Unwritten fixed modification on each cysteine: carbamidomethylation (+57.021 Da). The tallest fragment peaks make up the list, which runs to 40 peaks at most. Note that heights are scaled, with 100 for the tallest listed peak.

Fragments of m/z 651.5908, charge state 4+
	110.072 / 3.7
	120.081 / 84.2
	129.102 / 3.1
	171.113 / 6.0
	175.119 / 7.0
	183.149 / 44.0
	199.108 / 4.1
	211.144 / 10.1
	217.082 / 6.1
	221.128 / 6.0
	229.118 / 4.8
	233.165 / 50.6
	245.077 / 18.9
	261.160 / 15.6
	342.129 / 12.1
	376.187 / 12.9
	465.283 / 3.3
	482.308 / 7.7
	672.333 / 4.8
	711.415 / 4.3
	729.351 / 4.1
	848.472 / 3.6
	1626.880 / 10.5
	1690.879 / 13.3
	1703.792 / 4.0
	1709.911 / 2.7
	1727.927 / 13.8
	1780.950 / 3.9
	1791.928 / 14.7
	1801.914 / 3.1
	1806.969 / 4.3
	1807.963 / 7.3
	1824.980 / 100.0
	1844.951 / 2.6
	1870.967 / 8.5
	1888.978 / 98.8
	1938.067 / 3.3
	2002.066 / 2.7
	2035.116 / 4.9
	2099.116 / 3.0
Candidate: FLDEPIPTGGVRPQM(+15.99)THTQPPIR
Assignment confidence: very high
Intensity explained: 93%; Backbone bonds with an ion: 11 of 22
Explained peaks:
y1 +R	175.119
y4 +PPI	482.308
y6 +TQ	711.415
y7 +H	848.472
y15	1690.879
y16 +T	1791.928
y17 +P	1888.978
y18 +I	2002.066
y19 +P	2099.116
b2 +FL	261.160
b3 +D	376.187
y4-NH3	465.283
y15-CH4SO	1626.880
y16-CH4SO	1727.927
y17-CH4SO	1824.980
y17-H2O	1870.967
y18-CH4SO	1938.067
y19-CH4SO	2035.116
a2	233.165
internal-PT-CO	171.113
internal-PI-CO	183.149
internal-PT	199.108
internal-PI	211.144
internal-DE-CO	217.082
internal-LD	229.118
internal-DE	245.077
internal-DEP	342.129
immonium H	110.072
immonium F	120.081

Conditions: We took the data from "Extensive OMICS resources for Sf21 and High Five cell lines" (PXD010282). Organisms in this study: Spodoptera frugiperda and Trichoplusia ni. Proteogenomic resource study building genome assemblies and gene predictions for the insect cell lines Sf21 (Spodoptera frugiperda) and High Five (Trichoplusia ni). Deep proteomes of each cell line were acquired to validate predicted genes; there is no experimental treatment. Experimental condition: strain: Sf21; material: cells; extract: tryptic peptides, high pH reversed-phase prefractionated; method: MaxQuant Andromeda peak list, HCD FTMS. The peptides result from digestion with trypsin. Where isotope peaks gave a fragment's charge, it was converted to its singly charged m/z.